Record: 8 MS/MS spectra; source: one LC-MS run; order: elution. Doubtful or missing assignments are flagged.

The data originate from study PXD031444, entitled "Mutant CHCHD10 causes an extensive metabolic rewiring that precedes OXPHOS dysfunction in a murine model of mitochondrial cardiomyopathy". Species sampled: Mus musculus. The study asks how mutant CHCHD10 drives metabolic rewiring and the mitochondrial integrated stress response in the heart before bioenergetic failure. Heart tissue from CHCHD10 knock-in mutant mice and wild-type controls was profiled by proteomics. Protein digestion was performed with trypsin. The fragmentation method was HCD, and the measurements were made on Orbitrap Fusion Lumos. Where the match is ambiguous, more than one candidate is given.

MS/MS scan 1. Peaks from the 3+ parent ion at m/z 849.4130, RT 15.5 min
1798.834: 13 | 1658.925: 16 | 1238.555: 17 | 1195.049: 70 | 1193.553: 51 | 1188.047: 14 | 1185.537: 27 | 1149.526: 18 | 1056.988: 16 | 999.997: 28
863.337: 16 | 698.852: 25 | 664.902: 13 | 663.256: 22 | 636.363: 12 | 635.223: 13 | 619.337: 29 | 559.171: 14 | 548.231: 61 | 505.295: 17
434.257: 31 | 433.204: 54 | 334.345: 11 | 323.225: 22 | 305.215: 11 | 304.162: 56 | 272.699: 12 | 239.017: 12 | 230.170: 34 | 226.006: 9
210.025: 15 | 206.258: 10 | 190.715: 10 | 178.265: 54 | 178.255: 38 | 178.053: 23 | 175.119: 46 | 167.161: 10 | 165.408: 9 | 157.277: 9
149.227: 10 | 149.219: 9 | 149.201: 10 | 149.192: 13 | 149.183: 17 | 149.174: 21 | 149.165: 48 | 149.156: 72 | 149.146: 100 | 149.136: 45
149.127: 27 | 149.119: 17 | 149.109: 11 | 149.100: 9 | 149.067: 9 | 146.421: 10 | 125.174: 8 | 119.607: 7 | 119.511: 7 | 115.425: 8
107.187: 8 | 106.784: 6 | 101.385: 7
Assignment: (tmtpro)-EANQGTEDTK(tmtpro)AEDDEER with an M+1 precursor, 99%
What each peak is: 175.119 y1, 304.162 y2, 433.204 y3, 548.231 y4, 663.256 y5, 863.337 y7, 698.852 y9++, 1798.834 y13, 434.257 b1, 505.295 b2, 619.337 b3, 1149.526 b8, 305.215 cleaved tag

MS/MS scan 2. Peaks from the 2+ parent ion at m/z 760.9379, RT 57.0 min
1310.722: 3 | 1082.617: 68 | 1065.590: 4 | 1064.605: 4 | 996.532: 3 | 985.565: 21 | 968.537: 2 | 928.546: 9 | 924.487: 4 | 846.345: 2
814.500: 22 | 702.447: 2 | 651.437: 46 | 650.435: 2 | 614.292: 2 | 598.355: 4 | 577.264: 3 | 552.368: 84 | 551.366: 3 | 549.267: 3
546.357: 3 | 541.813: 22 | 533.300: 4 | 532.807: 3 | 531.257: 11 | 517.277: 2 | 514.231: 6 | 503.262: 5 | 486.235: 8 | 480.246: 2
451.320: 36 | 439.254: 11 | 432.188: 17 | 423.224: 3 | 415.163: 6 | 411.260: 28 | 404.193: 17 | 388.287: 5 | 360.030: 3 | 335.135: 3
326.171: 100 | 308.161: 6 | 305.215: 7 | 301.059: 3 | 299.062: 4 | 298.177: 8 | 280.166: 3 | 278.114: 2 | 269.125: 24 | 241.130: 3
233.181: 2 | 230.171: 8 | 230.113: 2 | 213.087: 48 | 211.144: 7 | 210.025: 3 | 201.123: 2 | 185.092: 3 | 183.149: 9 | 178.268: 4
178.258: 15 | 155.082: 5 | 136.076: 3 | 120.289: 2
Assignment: LPDLPGNYVTK(tmtpro), 99%
What each peak is: 451.320 y1, 552.368 y2, 651.437 y3, 814.500 y4, 928.546 y5, 985.565 y6, 1082.617 y7, 541.813 y7++, 598.355 y8++, 1310.722 y9, 211.144 b2, 326.171 b3, 439.254 b4, 968.537 y6-NH3, 1064.605 y7-H2O, 1065.590 y7-NH3, 532.807 y7-H2O++, 533.300 y7-NH3++, 308.161 b3-H2O, 183.149 a2, 298.177 a3, 411.260 a4, 155.082 PG internal, 185.092 PD-CO internal, 201.123 VT internal, 213.087 PD internal, 269.125 PGN internal, 278.114 NY internal, 335.135 GNY internal, 423.224 PDLP internal, 432.188 PGNY internal, 480.246 PDLPG internal, 531.257 PGNYV internal, 136.076 Y immonium, 305.215 cleaved tag

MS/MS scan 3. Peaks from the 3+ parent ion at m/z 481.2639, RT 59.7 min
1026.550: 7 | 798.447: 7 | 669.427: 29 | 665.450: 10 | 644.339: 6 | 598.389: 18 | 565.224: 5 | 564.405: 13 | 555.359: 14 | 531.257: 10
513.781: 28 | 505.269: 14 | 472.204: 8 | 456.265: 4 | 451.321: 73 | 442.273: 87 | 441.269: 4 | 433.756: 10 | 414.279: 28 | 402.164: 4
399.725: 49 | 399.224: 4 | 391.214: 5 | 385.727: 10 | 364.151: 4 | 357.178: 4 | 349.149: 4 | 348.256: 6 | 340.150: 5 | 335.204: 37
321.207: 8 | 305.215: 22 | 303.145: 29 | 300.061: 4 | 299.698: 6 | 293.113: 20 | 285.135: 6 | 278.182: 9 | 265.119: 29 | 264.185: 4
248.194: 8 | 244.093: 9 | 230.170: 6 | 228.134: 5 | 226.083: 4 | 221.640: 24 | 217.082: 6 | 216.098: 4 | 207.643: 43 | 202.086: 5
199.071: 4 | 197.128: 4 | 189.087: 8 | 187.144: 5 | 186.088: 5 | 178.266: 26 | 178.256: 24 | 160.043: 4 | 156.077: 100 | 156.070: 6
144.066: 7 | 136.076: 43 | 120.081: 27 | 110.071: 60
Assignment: (tmtpro)-HLNEIDLFH, 99%
What each peak is: 156.077 y1, 303.145 y2, 531.257 y4, 644.339 y5, 442.273 b1, 221.640 b1++, 555.359 b2, 278.182 b2++, 335.204 b3++, 798.447 b4, 399.725 b4++, 456.265 b5++, 1026.550 b6, 513.781 b6++, 285.135 y2-H2O, 391.214 b4-NH3++, 505.269 b6-NH3++, 414.279 a1, 216.098 NE-CO internal, 226.083 NE-H2O internal, 228.134 LN internal, 244.093 NE internal, 357.178 LNE internal, 472.204 NEID internal, 110.071 H immonium, 120.081 F immonium, 305.215 cleaved tag

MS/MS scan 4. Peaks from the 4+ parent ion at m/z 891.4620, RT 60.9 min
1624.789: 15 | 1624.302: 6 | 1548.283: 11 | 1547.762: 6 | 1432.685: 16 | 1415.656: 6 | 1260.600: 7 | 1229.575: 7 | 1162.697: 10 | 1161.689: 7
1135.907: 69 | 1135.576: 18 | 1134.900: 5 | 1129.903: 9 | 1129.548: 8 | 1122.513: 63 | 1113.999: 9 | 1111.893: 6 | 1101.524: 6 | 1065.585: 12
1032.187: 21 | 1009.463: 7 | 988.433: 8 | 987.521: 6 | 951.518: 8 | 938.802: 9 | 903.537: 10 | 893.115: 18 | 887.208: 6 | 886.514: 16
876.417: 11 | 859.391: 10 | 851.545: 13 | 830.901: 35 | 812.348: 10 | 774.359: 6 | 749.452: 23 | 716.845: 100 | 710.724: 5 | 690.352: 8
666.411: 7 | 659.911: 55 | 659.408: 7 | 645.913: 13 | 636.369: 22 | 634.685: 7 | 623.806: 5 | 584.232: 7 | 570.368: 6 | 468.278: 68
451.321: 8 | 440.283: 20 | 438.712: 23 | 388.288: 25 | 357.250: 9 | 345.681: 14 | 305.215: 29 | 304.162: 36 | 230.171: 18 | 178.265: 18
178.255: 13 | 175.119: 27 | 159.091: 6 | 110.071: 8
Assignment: (tmtpro)-YPALHK(tmtpro)PENQDIDWGALEGETREER with an M+1 precursor, 99%
What each peak is: 175.119 y1, 304.162 y2, 690.352 y5, 345.681 y5++, 876.417 y7, 438.712 y7++, 623.806 y11++, 1432.685 y12, 716.845 y12++, 774.359 y13++, 830.901 y14++, 1009.463 y17++, 1122.513 y19++, 1032.187 y24+++, 468.278 b1, 636.369 b3, 749.452 b4, 886.514 b5, 659.911 b6++, 951.518 b11++, 634.685 b11+++, 1065.585 b13++, 710.724 b13+++, 1129.903 b24+++, 859.391 y7-NH3, 988.433 y8-NH3, 1101.524 y9-NH3, 1229.575 y11-NH3, 1415.656 y12-NH3, 1113.999 y19-NH3++, 570.368 HK(tmtpro) internal, 584.232 PENQD internal, 659.408 K(tmtpro)PE internal, 851.545 PALHK(tmtpro) internal, 110.071 H immonium, 159.091 W immonium, 305.215 cleaved tag

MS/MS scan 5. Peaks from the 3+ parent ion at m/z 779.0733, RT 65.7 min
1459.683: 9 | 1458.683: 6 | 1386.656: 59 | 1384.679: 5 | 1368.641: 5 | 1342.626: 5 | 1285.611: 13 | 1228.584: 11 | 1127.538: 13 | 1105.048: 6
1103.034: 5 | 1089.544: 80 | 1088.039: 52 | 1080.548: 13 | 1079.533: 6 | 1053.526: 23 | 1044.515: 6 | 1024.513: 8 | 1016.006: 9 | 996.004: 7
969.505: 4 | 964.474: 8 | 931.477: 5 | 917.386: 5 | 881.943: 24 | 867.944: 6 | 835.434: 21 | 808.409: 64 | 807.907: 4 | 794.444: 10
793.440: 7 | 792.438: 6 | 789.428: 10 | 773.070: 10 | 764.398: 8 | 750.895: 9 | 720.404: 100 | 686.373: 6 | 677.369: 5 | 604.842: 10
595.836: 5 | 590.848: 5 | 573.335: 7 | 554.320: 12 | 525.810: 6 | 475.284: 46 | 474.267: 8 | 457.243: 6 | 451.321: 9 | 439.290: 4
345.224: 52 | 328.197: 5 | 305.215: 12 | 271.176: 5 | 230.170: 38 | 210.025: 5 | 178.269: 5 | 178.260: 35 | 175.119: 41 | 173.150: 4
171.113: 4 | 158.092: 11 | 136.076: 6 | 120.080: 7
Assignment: (tmtpro)-N(-nh3)K(tmtpro)DTGTYEDFVEGLR, 75%
What each peak is: 175.119 y1, 345.224 y3, 474.267 y4, 573.335 y5, 720.404 y6, 835.434 y7, 964.474 y8, 1127.538 y9, 1228.584 y10, 1285.611 y11, 1386.656 y12, 475.284 b3++, 525.810 b4++, 554.320 b5++, 604.842 b6++, 686.373 b7++, 750.895 b8++, 808.409 b9++, 881.943 b10++, 931.477 b11++, 996.004 b12++, 1024.513 b13++, 158.092 y1-NH3, 271.176 y2-NH3, 328.197 y3-NH3, 457.243 y4-NH3, 1368.641 y12-H2O, 595.836 b6-H2O++, 677.369 b7-H2O++, 773.070 p-H2O+++, 171.113 GL internal, 120.080 F immonium, 136.076 Y immonium, 305.215 cleaved tag

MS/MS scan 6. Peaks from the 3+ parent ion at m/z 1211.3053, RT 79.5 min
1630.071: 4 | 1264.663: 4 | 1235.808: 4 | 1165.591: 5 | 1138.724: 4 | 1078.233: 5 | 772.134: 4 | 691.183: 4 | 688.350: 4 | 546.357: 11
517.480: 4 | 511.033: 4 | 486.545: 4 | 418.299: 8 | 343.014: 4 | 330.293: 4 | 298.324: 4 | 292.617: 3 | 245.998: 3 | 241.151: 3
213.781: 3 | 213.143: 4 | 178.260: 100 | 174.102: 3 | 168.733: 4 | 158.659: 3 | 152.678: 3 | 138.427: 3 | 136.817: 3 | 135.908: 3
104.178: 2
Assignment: (tmtpro)-IQPEDMFVC(cam)DINEQDISGPPASK(tmtpro)K(tmtpro) with an M+1 precursor, 85%
What each peak is: 1235.808 y6, 418.299 b1, 546.357 b2, 1165.591 b7, 1264.663 b8

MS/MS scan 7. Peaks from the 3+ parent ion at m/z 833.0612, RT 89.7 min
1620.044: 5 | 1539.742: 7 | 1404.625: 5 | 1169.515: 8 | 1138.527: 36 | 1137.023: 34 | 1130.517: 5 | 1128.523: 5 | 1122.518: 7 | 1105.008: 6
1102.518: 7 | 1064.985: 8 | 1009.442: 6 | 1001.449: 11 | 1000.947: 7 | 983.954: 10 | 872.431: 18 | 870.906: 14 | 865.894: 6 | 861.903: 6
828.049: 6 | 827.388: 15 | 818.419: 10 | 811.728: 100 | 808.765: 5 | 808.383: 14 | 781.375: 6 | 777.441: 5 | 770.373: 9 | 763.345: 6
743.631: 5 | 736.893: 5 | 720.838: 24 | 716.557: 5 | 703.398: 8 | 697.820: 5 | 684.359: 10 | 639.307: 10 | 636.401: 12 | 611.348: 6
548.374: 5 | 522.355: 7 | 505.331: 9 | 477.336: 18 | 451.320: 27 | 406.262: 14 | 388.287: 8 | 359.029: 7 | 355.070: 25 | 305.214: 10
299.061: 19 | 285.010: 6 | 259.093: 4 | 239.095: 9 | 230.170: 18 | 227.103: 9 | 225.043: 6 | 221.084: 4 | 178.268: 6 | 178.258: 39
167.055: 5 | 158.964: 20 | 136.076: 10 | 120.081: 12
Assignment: (tmtpro)-TVM(ox)DDFAQFLDTC(cam)C(cam)K(tmtpro), carrying a sodium ion in place of a proton (+21.982 Da) at an undetermined site, 90%
What each peak is: 451.320 y1, 611.348 y2, 872.431 y4, 1009.442 y5, 1122.518 y6, 808.383 y10++, 865.894 y11++, 406.262 b1, 505.331 b2, 703.398 b4-CH4SO, 818.419 b5-CH4SO, 477.336 a2, 811.728 p-CH4SO+++, 827.388 p-NH3+++, 120.081 F immonium, 305.214 cleaved tag

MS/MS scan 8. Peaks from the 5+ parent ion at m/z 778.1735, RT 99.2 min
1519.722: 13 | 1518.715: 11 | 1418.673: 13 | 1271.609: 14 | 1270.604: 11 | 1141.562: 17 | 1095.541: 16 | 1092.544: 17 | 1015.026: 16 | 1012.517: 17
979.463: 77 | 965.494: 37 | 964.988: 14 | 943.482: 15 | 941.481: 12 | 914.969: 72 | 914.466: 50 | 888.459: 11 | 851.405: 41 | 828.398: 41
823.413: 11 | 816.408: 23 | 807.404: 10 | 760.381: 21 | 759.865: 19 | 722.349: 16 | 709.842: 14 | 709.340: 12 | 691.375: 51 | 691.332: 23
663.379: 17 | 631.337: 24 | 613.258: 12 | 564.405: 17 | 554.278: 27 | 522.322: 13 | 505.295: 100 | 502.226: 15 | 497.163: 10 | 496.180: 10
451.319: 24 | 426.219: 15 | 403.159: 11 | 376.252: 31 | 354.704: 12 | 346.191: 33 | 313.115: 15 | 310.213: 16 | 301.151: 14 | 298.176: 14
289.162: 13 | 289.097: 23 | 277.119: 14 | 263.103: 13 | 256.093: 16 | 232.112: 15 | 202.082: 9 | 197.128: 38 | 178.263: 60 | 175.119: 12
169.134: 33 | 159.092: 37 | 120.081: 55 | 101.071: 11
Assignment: (tmtpro)-AEWC(cam)QIFDGTDAC(cam)VTPVLTFEEALHHQHNR with an M+1 precursor, 99%
What each peak is: 175.119 y1, 289.162 y2, 426.219 y3, 554.278 y4, 691.332 y5, 828.398 y6, 941.481 y7, 1012.517 y8, 1141.562 y9, 1270.604 y10, 709.340 y11++, 1518.715 y12, 759.865 y12++, 816.408 y13++, 914.466 y15++, 964.988 y16++, 376.252 b1, 505.295 b2, 691.375 b3, 851.405 b4, 979.463 b5, 1092.544 b6, 807.404 y13-H2O++, 663.379 a3, 823.413 a4, 169.134 PV-CO internal, 197.128 PV internal, 263.103 FD internal, 277.119 FE internal, 289.097 C(cam)Q internal, 298.176 VTP internal, 310.213 PVL internal, 101.071 Q immonium, 120.081 F immonium, 159.092 W immonium, 709.842 y11++ isotope, 914.969 y15++ isotope, 965.494 y16++ isotope, 1271.609 y10 isotope, 1519.722 y12 isotope